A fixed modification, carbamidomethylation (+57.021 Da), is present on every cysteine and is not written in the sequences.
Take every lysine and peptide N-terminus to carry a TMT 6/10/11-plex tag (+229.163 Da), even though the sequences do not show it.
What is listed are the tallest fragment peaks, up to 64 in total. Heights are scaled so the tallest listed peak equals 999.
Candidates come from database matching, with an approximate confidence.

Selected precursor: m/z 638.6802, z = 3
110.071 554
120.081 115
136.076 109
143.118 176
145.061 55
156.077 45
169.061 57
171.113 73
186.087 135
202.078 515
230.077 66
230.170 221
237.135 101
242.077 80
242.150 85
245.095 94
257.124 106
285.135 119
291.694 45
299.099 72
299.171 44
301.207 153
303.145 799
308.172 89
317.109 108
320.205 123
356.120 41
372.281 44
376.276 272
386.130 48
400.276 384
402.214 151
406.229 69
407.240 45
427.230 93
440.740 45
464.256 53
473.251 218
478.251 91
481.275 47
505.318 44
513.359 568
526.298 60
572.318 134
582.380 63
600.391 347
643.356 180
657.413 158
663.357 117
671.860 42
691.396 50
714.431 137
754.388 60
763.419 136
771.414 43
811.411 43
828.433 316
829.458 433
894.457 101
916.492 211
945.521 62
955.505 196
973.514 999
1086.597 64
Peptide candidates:
1. AVISGGDSGIGQAVAVHF (near certain)
PTMs: only the fixed ones; Formula: C82[13C]4H137N22[15N]O26; Error: -1.1 ppm; Matched intensity: 76%; Neutral mass: 1913.019 Da; Peptide ends: one end was not made by the enzyme; Order not shown by the fragments: H17-F18
Fragment annotation: b9 973.514, y2 303.145, b3 513.359, imm H 110.071, b7 829.458, b2 400.276, b4 600.391, y8 828.433, tag ion 230.170, y4 473.251, b8 916.492, b9-18 955.505, y6 643.356, internal GI-28 143.118, b5 657.413, b1 301.207, y3 402.214, b6 714.431, internal GQ 186.087, y5 572.318, y2-18 285.135, imm F 120.081, internal SGGD 317.109, internal GQA 257.124, internal VH 237.135, internal AVH 308.172, internal AVA 242.150, internal GI 171.113, internal GGD 230.077, b10 1086.597, b4-18 582.380, a9 945.521, y7-17 754.388, internal SG 145.061, internal VAVH 407.240, internal IGQ 299.171, a2 372.281, y7 771.414, y8-17 811.411

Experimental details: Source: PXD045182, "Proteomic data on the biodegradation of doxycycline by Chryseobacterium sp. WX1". The origin of the sample is Chryseobacterium sp. P567. Proteins were subjected to digestion with trypsin. Instrument: Orbitrap Exploris 480 (fragmentation by HCD).